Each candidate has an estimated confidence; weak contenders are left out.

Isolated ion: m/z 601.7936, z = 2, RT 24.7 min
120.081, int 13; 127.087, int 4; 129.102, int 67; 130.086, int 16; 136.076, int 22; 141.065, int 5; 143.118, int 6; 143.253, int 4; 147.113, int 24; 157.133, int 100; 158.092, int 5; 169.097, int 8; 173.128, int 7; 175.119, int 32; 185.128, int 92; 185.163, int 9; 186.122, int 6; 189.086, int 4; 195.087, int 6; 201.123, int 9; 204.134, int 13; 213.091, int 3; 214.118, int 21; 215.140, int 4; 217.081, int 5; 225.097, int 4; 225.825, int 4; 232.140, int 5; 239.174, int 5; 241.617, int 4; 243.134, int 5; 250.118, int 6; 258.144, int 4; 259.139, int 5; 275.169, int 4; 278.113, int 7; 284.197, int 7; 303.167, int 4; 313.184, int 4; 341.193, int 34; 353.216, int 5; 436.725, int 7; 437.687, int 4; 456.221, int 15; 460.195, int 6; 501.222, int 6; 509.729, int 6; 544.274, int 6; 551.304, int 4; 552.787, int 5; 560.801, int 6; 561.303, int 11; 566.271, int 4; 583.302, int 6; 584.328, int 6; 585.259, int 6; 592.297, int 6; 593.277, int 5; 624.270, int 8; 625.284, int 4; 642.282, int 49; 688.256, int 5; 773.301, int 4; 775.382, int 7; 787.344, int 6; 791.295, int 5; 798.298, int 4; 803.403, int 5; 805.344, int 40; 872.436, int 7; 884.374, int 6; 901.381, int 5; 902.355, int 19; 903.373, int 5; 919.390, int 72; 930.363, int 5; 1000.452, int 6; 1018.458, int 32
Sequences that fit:
* ALVNYGEDHGK (prob. 99%)
Modifications: none | Chemical formula: C52H79N15O18 | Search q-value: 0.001 | Cleavage: one end was not made by the enzyme
Matched peaks:
147.113 y1
204.134 y2
341.193 y3
456.221 y4
585.259 y5
642.282 y6
805.344 y7
919.390 y8
460.195 y8^2
1018.458 y9
509.729 y9^2
566.271 y10^2
185.128 b2
284.197 b3
561.303 b5
129.102 y1-H2O
130.086 y1-NH3
186.122 y2-H2O
624.270 y6-H2O
787.344 y7-H2O
901.381 y8-H2O
902.355 y8-NH3
1000.452 y9-H2O
501.222 y9-NH3^2
544.274 b5-NH3
157.133 a2
593.277 precursor-NH3^2
195.087 int HG
214.118 int VN
250.118 int NY-CO
278.113 int NY
136.076 Imm-Y

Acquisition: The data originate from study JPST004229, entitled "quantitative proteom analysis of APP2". This one is from Arabidopsis thaliana. Proteolytic enzyme: trypsin. Data were collected with HCD fragmentation on Orbitrap Exploris 480.